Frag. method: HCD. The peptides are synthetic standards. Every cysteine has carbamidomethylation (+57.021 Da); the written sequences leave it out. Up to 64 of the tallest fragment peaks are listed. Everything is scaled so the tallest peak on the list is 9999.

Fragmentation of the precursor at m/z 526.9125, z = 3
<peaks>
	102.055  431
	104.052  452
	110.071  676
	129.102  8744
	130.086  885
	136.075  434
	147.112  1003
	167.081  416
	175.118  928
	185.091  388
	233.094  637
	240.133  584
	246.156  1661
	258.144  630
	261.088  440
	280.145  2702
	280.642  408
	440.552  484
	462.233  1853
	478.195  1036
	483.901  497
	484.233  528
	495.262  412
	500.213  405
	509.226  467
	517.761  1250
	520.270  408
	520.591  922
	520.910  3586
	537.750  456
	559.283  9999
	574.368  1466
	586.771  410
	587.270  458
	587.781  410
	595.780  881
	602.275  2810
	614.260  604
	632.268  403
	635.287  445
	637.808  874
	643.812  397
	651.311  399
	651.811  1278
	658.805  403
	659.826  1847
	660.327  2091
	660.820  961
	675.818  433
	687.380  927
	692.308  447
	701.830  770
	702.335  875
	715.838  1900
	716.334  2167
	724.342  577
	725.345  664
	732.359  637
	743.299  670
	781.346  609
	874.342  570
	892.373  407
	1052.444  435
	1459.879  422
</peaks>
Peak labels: 175.118 (y1), 246.156 (y2), 462.233 (y4), 559.283 (y5), 280.145 (y5^2), 687.380 (y6), 595.780 (y10^2), 659.826 (y11^2), 725.345 (y12^2), 483.901 (y12^3), 261.088 (b2), 632.268 (b5), 586.771 (y10-18^2), 587.270 (y10-17^2), 651.311 (y11-17^2), 716.334 (y12-18^2), 500.213 (b4-18), 614.260 (b5-18), 743.299 (b6-18), 874.342 (b7-18), 102.055 (a1), 233.094 (a2), 520.910 (precursor-18^3), 167.081 (PS-18 internal), 185.091 (PS internal), 240.133 (KE-18 internal), 258.144 (KE internal), 104.052 (imm(M)), 484.233 (y12^3 M+1), 660.327 (y11^2 M+1)
Candidate sequences:
#1 EMKENEMKPSEAR | firm
Theoretical neutral mass: 1577.7178 Da | Error: -1.3 ppm | Bonds covered: 9 of 12 | Neutral mass: 1577.716 Da